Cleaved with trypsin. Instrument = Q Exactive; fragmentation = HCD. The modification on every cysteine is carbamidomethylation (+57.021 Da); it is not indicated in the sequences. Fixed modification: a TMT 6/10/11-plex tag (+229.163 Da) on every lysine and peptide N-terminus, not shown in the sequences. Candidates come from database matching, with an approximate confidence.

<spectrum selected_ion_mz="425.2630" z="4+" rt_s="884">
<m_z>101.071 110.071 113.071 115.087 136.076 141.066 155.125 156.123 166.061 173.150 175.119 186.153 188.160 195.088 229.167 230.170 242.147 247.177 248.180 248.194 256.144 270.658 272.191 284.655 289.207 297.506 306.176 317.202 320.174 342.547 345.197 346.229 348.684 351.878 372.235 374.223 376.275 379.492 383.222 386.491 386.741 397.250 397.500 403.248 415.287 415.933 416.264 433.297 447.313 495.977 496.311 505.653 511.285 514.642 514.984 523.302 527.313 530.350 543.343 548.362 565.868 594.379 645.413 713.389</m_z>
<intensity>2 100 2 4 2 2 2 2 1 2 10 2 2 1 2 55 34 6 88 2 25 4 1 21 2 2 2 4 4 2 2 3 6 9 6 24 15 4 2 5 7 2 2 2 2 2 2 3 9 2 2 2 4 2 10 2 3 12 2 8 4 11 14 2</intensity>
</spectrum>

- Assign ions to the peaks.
  376.275 (y1 +K); 447.313 (y2 +A); 548.362 (y3 +T); 645.413 (y4 +P); 530.350 (y6++ +GK); 565.868 (y7++ +A); 594.379 (y8++ +G); 317.202 (b1 +S); 374.223 (b2 +G); 511.285 (b3 +H); 256.144 (b3++); 284.655 (b4++ +G); 320.174 (b5++ +A); 348.684 (b6++ +G); 527.313 (b7++ +K); 351.878 (b7+++); 289.207 (a1); 346.229 (a2); 195.088 (internal-GH); 415.287 (internal-GK); 543.343 (internal-GAGK); 110.071 (H immonium); 230.170 (cleaved tag)

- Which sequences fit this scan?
  SGHGAGKPTAK
Est. probability: 99%

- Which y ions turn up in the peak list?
  y1, y2, y3, y4, y6, y7 and y8.

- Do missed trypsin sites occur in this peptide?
  None were missed.

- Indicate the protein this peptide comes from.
  Prolyl endopeptidase (LOC100708802, A0A669C126), residues 705 to 715.

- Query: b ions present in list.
  b1, b2, b3, b4, b5, b6 and b7.